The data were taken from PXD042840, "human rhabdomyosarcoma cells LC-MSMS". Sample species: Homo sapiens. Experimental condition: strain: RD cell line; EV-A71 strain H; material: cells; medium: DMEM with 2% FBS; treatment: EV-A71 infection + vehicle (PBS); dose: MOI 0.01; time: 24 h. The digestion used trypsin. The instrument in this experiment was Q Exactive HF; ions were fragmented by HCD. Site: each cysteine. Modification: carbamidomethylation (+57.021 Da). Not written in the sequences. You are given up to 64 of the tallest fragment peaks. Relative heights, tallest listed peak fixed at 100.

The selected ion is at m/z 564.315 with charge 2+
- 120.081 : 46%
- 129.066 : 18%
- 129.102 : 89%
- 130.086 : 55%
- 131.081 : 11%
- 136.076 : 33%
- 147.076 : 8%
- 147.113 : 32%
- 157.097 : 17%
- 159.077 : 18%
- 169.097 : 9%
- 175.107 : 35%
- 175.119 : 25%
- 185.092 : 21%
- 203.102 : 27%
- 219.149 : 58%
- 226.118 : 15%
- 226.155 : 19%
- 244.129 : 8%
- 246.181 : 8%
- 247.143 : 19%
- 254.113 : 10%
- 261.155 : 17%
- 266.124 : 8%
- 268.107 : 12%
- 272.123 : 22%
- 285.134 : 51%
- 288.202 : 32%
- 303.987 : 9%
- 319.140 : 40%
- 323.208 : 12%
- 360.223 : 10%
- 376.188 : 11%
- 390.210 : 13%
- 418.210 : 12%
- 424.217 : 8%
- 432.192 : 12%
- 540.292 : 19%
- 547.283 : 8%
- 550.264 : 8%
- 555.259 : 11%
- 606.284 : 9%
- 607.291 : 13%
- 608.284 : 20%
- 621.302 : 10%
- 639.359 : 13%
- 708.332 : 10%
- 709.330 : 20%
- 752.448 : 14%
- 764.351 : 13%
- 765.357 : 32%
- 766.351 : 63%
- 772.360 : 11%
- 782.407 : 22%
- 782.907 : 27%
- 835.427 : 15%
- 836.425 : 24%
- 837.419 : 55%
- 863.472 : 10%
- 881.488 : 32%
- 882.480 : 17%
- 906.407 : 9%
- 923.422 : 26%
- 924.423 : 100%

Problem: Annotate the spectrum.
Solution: 147.113 is y1+, 540.292 is y4+, 639.359 is y5+, 752.448 is y6+, 881.488 is y7+, 247.143 is b2+, 376.188 is b3+, 129.102 is y1-H2O+, 130.086 is y1-NH3+, 863.472 is y7-H2O+, 836.425 is b7-NH3+, 219.149 is a2+, 120.081 is immonium F

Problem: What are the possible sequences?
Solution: FVELVHQQK (0.99)

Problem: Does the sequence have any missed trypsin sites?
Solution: It has none.

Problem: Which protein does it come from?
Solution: THO complex subunit 2 (THOC2, Q8NI27), residues 999 to 1007.

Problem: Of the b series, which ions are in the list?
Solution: b2 and b3.

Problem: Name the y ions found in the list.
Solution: y1, y4, y5, y6 and y7.